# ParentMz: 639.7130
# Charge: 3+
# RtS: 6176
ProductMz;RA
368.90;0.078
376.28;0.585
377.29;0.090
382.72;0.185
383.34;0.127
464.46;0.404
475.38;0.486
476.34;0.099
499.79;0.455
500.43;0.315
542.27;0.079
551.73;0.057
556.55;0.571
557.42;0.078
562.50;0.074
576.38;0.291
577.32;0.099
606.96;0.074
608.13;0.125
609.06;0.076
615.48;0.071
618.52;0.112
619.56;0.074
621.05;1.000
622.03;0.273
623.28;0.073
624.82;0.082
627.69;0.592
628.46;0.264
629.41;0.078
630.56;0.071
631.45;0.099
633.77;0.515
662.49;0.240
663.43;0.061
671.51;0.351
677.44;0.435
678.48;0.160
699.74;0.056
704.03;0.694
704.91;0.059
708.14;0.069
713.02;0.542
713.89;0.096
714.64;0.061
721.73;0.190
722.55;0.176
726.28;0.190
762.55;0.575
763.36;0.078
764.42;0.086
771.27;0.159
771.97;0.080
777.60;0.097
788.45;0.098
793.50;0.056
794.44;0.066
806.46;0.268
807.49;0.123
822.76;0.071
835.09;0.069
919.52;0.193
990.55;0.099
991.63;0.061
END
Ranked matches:
1. (tmt)-IGQVHYALETTVK(tmt), probability 99%
Molecular formula: C82[13C]8H147N19[15N]2O24
Calculated mass: 1916.1137 Da
Intensity explained: 59%
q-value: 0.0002
Source protein: Leucyl-cystinyl aminopeptidase (LNPEP, Q9UIQ6)
Protein positions: 387-399
Measured neutral mass: 1916.117 Da
Residues whose order the peaks leave open: I1-H5
Peak labels: 376.28 (y1), 475.38 (y2), 576.38 (y3), 677.44 (y4), 806.46 (y5), 919.52 (y6), 990.55 (y7), 764.42 (b5), 382.72 (b5++), 464.46 (b6++), 499.79 (b7++), 556.55 (b8++), 621.05 (b9++), 671.51 (b10++), 662.49 (b10-H2O++), 713.02 (b11-H2O++), 762.55 (b12-H2O++), 633.77 (p-H2O+++), 377.29 (y1 M+1), 476.34 (y2 M+1), 678.48 (y4 M+1), 807.49 (y5 M+1), 991.63 (y7 M+1)

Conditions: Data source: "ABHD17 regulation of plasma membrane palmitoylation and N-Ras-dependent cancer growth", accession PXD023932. The sample was taken from Homo sapiens. Sample conditions: strain: OCI-AML3; material: cells. enzyme=trypsin. Ions fragmented via CID. Fragment m/z values are accurate only to about 0.5.